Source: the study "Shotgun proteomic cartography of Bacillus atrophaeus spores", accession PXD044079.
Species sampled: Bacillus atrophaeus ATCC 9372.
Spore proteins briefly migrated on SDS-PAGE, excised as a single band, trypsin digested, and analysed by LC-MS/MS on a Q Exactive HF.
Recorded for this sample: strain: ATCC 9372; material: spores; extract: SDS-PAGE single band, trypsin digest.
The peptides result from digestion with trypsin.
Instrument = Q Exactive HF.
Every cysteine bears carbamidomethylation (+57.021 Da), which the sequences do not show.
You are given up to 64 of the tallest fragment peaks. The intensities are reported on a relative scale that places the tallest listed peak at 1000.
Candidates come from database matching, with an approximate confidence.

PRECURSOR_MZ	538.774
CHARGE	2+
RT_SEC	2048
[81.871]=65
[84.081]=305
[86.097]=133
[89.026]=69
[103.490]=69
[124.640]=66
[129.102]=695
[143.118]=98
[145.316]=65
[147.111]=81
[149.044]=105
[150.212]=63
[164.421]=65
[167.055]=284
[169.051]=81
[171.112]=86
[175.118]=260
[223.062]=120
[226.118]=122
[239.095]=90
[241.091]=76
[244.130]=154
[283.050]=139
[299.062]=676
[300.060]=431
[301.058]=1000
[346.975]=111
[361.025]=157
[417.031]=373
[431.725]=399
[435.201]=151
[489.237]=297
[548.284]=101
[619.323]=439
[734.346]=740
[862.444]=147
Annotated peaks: y1 +R 175.12, y3 +ME 435.20, y4 +L 548.28, y5 +A 619.32, y6 +D 734.35, y7 +K 862.44, y7(2+) 431.73, y8(2+) +D 489.24, K-17 immonium 84.08, L/I immonium 86.10
Ranking:
- VDKDALMER, 0.99
Mods: none; Elemental formula: C44H77N13O16S; Bonds covered: 7 of 8; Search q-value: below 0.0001; Source protein: Adenylate kinase (adk, A0ABN3ZL80); Protein positions: 115-123; Stretches of unproven order: M7-E8